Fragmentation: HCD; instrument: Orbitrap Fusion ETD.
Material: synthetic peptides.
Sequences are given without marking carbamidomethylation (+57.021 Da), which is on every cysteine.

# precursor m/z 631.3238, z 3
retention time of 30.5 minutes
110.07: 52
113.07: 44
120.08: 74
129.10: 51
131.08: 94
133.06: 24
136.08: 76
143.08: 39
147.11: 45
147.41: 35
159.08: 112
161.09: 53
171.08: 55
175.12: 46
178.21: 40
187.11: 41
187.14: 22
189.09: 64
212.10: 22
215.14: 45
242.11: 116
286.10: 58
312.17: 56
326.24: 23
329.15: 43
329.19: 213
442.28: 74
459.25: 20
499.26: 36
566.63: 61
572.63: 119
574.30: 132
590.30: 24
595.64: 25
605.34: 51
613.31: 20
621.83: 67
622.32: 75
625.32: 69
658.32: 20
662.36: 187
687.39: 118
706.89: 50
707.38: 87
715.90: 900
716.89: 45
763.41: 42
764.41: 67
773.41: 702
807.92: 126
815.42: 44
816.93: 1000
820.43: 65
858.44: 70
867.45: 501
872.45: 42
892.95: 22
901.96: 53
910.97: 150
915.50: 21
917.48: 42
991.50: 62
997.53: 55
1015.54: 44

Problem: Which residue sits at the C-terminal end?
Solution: Arginine, written R.

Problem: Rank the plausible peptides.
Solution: ASTSDGILRGNGTGYLPGR, almost certain

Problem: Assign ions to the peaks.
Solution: y16 2+ = 816.93, y14 2+ = 715.90, y15 2+ = 773.41, y17 2+ = 867.45, y3 = 329.19, y6 = 662.36, y18 2+ = 910.97, y11 2+ = 574.30, y16-H2O 2+ = 807.92, y13 2+ = 687.39, b3-H2O = 242.11, b2 = 159.08, a2 = 131.08, y14-NH3 2+ = 707.38, Imm-Y = 136.08, y4 = 442.28, y17-H2O 2+ = 858.44, precursor-H2O 3+ = 625.32, y15-H2O 2+ = 764.41, y8 = 820.43, ST internal = 189.09, y10 = 991.50, y3-NH3 = 312.17, ST-H2O internal = 171.08, y18-H2O 2+ = 901.96, ST-CO internal = 161.09, y5 = 605.34, y14-H2O 2+ = 706.89, y1 = 175.12, b4-H2O = 329.15, y7 = 763.41

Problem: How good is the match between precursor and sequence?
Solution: Calculation gives m/z 631.3255, hence an error of -2.8 ppm.